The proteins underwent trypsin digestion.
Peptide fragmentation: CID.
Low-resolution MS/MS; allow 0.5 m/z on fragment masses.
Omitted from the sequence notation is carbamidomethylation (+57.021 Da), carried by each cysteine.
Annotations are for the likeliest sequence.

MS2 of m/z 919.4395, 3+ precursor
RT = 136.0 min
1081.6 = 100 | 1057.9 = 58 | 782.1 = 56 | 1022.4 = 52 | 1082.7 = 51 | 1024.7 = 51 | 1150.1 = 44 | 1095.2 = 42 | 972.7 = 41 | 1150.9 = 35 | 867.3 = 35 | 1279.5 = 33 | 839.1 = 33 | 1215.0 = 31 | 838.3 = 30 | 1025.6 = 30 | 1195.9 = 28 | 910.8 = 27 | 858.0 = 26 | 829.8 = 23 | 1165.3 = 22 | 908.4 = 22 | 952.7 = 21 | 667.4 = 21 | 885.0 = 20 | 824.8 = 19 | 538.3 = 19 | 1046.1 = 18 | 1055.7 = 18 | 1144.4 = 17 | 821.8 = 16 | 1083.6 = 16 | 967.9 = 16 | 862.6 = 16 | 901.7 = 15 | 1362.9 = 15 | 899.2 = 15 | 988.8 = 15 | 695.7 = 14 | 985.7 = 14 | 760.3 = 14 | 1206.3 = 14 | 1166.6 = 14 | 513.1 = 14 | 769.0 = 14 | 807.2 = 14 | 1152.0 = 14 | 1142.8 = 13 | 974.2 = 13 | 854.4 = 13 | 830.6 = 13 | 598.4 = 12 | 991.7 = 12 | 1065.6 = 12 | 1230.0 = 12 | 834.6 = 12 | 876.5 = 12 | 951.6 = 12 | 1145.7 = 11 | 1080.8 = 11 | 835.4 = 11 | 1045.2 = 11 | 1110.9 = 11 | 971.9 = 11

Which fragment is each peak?
y9 1081.6
b15^2 782.1
y9 13C 1082.7
y8 1024.7
b17^2 867.3
b16^2 838.3
y8 13C 1025.6
y5 667.4
y4 538.3
b7 760.3
y14^2 807.2

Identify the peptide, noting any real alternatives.
TNEETGKVDAVMDGDIGPFIESYLR (0.99)

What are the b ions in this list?
b7, b15, b16 and b17.